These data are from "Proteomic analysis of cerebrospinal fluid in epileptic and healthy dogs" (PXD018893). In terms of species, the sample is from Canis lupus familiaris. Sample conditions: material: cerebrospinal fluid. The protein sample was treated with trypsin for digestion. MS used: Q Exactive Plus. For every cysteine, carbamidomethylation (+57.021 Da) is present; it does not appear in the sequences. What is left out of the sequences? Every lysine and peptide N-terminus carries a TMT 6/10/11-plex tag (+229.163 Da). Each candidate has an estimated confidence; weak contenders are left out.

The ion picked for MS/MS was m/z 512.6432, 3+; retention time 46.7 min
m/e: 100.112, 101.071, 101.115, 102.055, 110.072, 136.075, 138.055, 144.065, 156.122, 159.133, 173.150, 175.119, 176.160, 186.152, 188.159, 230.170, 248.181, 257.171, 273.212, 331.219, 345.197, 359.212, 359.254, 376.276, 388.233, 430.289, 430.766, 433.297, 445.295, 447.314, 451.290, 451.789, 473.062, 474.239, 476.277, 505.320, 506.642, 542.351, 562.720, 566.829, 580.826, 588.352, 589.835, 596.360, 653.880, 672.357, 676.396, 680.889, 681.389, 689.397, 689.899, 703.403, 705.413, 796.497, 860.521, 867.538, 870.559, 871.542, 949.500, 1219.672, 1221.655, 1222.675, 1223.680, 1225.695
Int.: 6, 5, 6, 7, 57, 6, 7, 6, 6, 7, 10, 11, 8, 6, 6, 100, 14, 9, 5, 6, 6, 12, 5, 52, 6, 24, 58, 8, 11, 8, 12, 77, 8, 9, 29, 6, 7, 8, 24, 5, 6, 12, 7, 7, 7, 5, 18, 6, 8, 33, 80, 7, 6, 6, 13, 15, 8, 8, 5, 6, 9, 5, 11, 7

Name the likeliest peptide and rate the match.
KGTDYHK, probability 0.95

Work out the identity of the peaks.
y_1 376.276
y_2 2+ 257.171
y_3 676.396
y_6 949.500
b_4 860.521
b_4 2+ 430.766
b_6 2+ 580.826
precursor-H2O 3+ 506.642
immonium H 110.072
immonium Y 136.075
cleaved tag 230.170

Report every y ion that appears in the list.
y1, y2, y3 and y6.

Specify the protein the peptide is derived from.
Complement factor B (CFB, A0A8C0RS56), residues 516 to 522.

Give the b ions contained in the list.
b4 and b6.

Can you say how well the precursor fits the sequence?
The calculated m/z equals 512.6431; accordingly, the error equals +0.1 ppm.